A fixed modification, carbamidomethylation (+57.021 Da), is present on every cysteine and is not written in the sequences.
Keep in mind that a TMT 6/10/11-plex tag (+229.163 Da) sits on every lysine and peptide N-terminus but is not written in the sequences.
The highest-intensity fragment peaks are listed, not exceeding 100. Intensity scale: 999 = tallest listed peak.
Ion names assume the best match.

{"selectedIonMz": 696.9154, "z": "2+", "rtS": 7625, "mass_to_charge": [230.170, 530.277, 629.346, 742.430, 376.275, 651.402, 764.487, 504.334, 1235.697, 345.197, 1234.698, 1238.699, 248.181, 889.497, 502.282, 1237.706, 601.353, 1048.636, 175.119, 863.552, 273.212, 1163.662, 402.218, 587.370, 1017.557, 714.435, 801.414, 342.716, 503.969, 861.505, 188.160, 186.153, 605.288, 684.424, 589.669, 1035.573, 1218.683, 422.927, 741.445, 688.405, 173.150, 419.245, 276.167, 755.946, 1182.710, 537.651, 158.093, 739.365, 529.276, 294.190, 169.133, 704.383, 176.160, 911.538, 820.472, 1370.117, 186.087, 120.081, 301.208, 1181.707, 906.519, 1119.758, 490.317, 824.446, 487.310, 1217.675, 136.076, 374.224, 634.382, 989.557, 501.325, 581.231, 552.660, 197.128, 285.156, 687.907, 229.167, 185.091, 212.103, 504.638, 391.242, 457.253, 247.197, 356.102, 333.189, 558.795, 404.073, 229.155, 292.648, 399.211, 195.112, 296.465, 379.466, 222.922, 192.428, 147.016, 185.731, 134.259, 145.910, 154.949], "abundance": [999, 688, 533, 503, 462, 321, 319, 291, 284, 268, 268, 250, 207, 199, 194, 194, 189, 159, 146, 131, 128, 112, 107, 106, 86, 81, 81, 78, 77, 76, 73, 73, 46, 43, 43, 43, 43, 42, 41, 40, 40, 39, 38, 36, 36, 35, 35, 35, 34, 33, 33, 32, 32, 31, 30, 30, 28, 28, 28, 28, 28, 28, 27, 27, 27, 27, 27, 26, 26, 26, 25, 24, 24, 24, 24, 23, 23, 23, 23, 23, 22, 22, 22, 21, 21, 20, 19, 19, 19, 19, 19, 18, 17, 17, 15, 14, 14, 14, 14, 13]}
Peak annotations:
- 120.081: Imm-F
- 158.093: int GQ-28
- 186.087: int GQ
- 230.170: tag ion
- 285.156: int GQV
- 345.197: b1
- 374.224: a2
- 376.275: y1
- 402.218: b2
- 487.310: y2-17
- 502.282: a3
- 504.334: y2
- 530.277: b3
- 601.353: a4
- 629.346: b4
- 634.382: y3-17
- 651.402: y3
- 687.907: precursor-18(2+)
- 688.405: precursor-17(2+)
- 714.435: a5
- 742.430: b5
- 764.487: y4
- 861.505: a6
- 863.552: y5
- 889.497: b6
- 989.557: a7
- 1017.557: b7
- 1048.636: y7
Putative peptide: DGQVLFQK, probability 99%
Mods: only the fixed ones; Theoretical neutral mass: 1391.8178 Da; Precursor mass error: -1.1 ppm; Matched intensity: 62%; Bond coverage: 7 of 7; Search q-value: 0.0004; From protein: Ras association domain-containing protein 5 (RASSF5, Q8WWW0); Position in protein: 327-334

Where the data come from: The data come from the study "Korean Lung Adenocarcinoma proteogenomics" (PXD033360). Organism of origin: Homo sapiens. Conditions of this sample: material: lung tissue; clinical group: never-smoker lung adenocarcinoma without EGFR or ALK alteration; extract: tryptic peptides, high-pH reversed-phase fraction, global proteome; fraction: 6. The peptides come from proteins digested with trypsin. Instrument = Q Exactive; fragmentation = HCD.